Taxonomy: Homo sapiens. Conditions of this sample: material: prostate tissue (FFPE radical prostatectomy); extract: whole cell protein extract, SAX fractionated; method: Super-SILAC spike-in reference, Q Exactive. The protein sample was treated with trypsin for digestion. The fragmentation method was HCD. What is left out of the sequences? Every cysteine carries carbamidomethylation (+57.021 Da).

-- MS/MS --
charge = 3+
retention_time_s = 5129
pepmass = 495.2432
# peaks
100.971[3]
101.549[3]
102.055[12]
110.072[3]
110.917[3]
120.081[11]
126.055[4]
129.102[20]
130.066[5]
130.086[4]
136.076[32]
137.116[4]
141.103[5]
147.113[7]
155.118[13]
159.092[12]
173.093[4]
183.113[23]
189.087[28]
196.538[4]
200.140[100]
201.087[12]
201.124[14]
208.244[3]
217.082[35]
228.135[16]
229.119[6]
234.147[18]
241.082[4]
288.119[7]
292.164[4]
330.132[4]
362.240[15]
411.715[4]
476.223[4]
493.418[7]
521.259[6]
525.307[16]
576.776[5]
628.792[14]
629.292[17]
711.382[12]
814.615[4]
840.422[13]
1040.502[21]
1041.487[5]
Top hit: NISEAEEWYKSK
Conf.: 0.80
Close rivals: NLQ(deam)SAEEWYKSK (0.05)
The evidence is split between these peptides.
Measured neutral mass: 1482.708 Da
Ion assignments (best match): a2 at 200.14; SE internal at 217.08; Imm-Y at 136.08; SE-CO internal at 189.09; IS-H2O internal at 183.11; y8 at 1040.50; y1-H2O at 129.10; y2 at 234.15; y10++ iso1 at 629.29; y4 at 525.31; b2 at 228.14; y3 at 362.24; IS internal at 201.12; y10++ at 628.79; y6 at 840.42; Imm-W at 159.09; EA internal at 201.09; y5 at 711.38; Imm-E at 102.06; y1 at 147.11; SEA internal at 288.12; y6-H2O++ at 411.72; y1-NH3 at 130.09; YK internal at 292.16; EAE internal at 330.13; EA-CO internal at 173.09